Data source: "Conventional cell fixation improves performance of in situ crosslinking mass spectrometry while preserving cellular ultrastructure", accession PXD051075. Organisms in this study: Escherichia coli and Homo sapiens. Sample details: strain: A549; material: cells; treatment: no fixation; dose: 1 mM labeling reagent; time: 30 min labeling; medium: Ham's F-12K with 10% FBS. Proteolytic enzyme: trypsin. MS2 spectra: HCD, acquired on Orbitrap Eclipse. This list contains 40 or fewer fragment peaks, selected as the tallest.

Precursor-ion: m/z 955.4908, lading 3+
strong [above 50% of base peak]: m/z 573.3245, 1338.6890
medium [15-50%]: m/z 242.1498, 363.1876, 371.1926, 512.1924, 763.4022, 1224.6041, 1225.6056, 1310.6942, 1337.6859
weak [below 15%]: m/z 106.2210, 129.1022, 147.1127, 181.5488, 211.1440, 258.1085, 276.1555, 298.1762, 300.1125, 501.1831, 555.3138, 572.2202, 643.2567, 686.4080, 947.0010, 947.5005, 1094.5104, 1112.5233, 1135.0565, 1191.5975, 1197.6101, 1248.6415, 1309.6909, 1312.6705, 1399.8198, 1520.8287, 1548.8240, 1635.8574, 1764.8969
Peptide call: unidentified